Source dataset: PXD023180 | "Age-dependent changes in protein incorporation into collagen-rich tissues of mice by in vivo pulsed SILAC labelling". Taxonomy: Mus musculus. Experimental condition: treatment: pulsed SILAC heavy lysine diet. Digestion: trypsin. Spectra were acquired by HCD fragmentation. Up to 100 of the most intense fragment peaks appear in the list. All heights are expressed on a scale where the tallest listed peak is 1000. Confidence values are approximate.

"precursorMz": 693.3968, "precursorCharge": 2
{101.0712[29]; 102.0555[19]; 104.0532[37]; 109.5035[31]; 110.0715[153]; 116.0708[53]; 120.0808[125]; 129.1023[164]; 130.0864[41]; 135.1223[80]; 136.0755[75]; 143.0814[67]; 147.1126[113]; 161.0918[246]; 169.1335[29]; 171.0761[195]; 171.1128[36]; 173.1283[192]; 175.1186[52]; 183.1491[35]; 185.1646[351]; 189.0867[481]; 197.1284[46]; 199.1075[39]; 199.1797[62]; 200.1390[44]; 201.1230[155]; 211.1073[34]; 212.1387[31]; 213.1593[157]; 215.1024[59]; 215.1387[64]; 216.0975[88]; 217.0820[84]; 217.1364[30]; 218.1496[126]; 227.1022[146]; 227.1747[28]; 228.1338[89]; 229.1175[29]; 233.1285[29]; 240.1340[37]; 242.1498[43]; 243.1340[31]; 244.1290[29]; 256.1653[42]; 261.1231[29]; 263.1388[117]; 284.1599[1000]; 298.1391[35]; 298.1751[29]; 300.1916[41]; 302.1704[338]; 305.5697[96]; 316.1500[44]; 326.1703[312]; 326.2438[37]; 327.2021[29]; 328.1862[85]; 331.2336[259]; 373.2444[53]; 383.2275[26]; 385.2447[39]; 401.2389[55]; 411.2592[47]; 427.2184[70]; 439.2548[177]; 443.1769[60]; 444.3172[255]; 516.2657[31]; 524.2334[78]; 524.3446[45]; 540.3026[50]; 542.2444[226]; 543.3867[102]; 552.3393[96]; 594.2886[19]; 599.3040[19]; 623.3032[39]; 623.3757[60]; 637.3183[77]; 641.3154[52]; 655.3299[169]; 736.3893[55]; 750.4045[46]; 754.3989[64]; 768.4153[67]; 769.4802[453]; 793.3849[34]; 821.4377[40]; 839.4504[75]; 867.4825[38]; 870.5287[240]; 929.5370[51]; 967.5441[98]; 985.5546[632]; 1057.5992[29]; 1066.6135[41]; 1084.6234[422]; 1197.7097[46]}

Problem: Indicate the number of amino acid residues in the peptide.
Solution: 13 residues.

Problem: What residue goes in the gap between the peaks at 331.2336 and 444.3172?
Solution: The gap amounts to 113.0836; the matching residue is leucine or isoleucine (L/I) at residue mass 113.0841.

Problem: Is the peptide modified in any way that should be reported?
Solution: No, there is none to report.

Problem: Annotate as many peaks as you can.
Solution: 147.1126 y1, 218.1496 y2, 331.2336 y3, 444.3172 y4, 543.3867 y5, 769.4802 y7, 385.2447 y7(2+), 870.5287 y8, 985.5546 y9, 1084.6234 y10, 1197.7097 y11, 189.0867 b2, 302.1704 b3, 401.2389 b4, 516.2657 b5, 129.1023 y1-18, 130.0864 y1-17, 200.1390 y2-18, 201.1230 y2-17, 967.5441 y9-18, 1066.6135 y10-18, 171.0761 b2-18, 284.1599 b3-18, 383.2275 b4-18, 599.3040 b6-18, 161.0918 a2, 373.2444 a4, 171.1128 int(TP-28), 185.1646 int(IV-28), 199.1075 int(TP), 199.1797 int(IL-28), 211.1073 int(EV-18), 213.1593 int(IV), 215.1024 int(VD), 217.0820 int(DT), 227.1022 int(PE), 227.1747 int(IL), 229.1175 int(EV), 298.1391 int(VDT-18), 300.1916 int(SIV), 316.1500 int(VDT), 326.1703 int(PEV), 326.2438 int(VIL), 328.1862 int(IVD), 427.2184 int(TPEV), 439.2548 int(PEVI), 443.1769 int(DTPE), 552.3393 int(PEVIL), 623.3757 int(PEVILA), 102.0555 Imm-E

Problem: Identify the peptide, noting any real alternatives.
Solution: TSIVDTPEVILAK
Estimated confidence: confident